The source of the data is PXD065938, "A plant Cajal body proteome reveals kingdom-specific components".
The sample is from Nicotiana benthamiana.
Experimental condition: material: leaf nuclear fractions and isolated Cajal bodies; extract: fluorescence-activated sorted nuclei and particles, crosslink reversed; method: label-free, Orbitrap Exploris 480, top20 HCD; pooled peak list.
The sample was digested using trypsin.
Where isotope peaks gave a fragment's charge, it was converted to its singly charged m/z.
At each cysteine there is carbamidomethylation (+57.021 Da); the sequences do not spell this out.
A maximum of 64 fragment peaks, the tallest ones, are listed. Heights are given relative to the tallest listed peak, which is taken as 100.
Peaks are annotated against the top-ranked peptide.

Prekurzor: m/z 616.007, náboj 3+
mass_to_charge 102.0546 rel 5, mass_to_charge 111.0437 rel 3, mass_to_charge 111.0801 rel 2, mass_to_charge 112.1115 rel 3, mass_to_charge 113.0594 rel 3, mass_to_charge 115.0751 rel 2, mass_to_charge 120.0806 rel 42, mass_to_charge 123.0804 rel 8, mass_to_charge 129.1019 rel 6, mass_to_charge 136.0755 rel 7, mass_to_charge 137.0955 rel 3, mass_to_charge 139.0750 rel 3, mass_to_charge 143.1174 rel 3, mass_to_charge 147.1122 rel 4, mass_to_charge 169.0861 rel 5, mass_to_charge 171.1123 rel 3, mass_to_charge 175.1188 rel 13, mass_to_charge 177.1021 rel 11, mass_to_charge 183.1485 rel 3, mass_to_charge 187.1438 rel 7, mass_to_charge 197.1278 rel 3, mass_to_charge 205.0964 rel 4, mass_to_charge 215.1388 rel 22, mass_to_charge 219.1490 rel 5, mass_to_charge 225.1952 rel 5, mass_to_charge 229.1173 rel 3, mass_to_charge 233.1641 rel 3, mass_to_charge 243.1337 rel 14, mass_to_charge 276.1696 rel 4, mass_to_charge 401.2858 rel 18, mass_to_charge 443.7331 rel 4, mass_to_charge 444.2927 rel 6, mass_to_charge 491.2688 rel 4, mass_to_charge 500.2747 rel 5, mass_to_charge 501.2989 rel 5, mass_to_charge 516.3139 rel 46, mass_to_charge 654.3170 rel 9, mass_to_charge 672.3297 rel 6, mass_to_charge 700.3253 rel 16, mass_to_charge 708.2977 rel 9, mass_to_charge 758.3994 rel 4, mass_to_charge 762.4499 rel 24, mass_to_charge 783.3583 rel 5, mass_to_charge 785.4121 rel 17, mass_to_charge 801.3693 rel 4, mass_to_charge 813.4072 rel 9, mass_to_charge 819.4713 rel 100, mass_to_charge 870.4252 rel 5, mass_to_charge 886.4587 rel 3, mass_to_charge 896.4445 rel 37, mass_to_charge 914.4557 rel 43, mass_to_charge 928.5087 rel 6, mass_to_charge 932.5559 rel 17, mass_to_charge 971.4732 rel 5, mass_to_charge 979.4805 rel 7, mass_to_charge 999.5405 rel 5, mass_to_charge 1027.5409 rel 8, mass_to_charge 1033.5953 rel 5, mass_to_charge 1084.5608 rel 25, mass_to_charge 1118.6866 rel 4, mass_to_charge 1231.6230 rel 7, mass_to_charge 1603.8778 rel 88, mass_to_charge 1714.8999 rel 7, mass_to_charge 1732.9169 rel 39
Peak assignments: 175.1188: y1, 401.2858: y3, 516.3139: y4, 762.4499: y6, 819.4713: y7, 932.5559: y8, 1033.5953: y9, 1603.8778: y14, 1732.9169: y15, 243.1337: b2, 700.3253: b6, 813.4072: b7, 914.4557: b8, 1027.5409: b9, 1084.5608: b10, 1231.6230: b11, 1714.8999: y15-H2O, 896.4445: b8-H2O, 215.1388: a2, 672.3297: a6, 785.4121: a7, 886.4587: a8, 999.5405: a9, 143.1174: int LG-CO, 171.1123: int LG, 177.1021: int GF-CO, 205.0964: int GF, 229.1173: int DI, 102.0546: E immonium, 120.0806: F immonium
Peptide candidates: {"LEGERDITLGFVDLLR": "secure"}
Modifications: none
Theoretical neutral mass: 1844.9996 Da
Observed mass: 1844.999 Da